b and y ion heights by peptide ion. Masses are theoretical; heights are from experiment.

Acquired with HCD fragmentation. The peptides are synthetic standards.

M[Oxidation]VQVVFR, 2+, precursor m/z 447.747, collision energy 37
175.12 64 y1
247.11 12 b2
322.19 42 y2
375.17 15 b3
421.26 58 y3
520.32 67 y4
648.38 100 y5
747.45 20 y6

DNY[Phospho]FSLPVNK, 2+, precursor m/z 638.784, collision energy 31
147.11 16 y1
230.08 26 b2
261.16 29 y2
360.22 3 y3
457.28 100 y4
473.11 40 b3
570.36 14 y5
620.18 3 b4
657.39 25 y6
804.46 25 y7
1047.49 15 y8

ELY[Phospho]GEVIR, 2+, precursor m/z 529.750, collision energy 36
175.12 72 y1
243.13 4 b2
288.20 51 y2
387.27 52 y3
465.23 8 y7 2+
516.31 19 y4
573.34 100 y5
816.37 99 y6
929.45 3 y7

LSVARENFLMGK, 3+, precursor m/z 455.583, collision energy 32
147.11 23 y1
201.12 16 b2
204.13 65 y2
335.17 38 y3
448.26 9 y4
459.25 2 b8 2+
497.76 2 y8 2+
533.28 21 y9 2+
582.81 49 y10 2+
595.33 3 y5
626.33 100 y11 2+
709.37 1 y6
770.42 3 b7
838.41 3 y7
917.48 30 b8
1065.55 3 y9